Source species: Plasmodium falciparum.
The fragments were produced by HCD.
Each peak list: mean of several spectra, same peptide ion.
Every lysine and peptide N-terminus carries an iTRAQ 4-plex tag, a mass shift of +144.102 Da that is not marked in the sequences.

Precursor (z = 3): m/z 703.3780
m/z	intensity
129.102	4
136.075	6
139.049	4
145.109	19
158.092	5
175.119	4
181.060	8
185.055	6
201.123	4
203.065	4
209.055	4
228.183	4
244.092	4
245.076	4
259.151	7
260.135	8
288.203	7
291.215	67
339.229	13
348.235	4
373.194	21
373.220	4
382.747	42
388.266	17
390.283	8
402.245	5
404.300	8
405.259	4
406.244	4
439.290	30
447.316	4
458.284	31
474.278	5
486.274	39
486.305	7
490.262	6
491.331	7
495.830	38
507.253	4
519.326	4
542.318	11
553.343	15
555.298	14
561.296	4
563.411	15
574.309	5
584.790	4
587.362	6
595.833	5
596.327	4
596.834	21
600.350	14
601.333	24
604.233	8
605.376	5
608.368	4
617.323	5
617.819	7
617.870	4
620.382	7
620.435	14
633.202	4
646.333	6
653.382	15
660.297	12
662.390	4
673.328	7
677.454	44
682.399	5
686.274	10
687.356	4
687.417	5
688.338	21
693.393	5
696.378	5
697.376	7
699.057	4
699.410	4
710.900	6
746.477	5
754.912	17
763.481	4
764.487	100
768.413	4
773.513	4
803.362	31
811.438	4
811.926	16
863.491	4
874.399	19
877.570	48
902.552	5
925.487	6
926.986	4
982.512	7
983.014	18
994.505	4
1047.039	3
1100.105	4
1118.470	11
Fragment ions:
| m/z | ion |
|---|---|
| 291.215 | y1 |
| 563.411 | y2 |
| 620.435 | y3 |
| 677.454 | y4 |
| 339.229 | y4(2+) |
| 764.487 | y5 |
| 382.747 | y5(2+) |
| 877.570 | y6 |
| 439.290 | y6(2+) |
| 495.830 | y7(2+) |
| 553.343 | y8(2+) |
| 617.870 | y9(2+) |
| 653.382 | y10(2+) |
| 710.900 | y11(2+) |
| 768.413 | y12(2+) |
| 811.926 | y13(2+) |
| 925.487 | y15(2+) |
| 617.323 | y15(3+) |
| 259.151 | b1 |
| 373.194 | b2 |
| 486.274 | b3 |
| 688.338 | b5 |
| 803.362 | b6 |
| 874.399 | b7 |
| 1118.470 | b9 |
| 746.477 | y5-H2O |
| 555.298 | b4-H2O |
| 458.284 | a3 |
| 697.376 | parent-H2O(3+) |
| 185.055 | int SD-H2O |
| 201.123 | int IS |
| 203.065 | int SD |
| 245.076 | int ED |
| 474.278 | int SGGK |
| 145.109 | cleaved tag |
Sequence: NNISDDAEDIISGGKK (99%)
Modified residues: only the fixed ones; Molecular formula: C80[13C]9H150N23[15N]3O32; Monoisotopic mass: 2107.1122 Da; Intensity explained: 63%; Cleavages seen: 15 of 15